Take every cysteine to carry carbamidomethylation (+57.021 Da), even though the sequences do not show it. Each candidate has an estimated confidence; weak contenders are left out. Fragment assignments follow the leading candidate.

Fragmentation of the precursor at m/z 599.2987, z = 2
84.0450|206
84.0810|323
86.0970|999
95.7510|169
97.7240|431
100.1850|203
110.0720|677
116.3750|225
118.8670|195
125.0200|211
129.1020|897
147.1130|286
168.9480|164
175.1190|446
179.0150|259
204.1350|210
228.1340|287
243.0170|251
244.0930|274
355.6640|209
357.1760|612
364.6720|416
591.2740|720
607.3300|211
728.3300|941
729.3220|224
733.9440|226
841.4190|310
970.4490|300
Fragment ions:
84.0450: Imm-E-H2O
86.0970: Imm-L/I
110.0720: Imm-H
175.1190: y1
228.1340: b2
244.0930: int(NE)
355.6640: y6-H2O++
357.1760: b3
364.6720: y6++
591.2740: y5
607.3300: b5
728.3300: y6
841.4190: y7
970.4490: y8
Candidates:
  INEIHSEAER - 0.99
Mass error: +3.6 ppm | Intensity explained: 61% | Cleavages seen: 5 of 9 | Measured neutral mass: 1196.583 Da

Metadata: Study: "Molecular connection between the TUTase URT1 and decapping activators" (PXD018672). Species: Arabidopsis thaliana. Protease used: trypsin.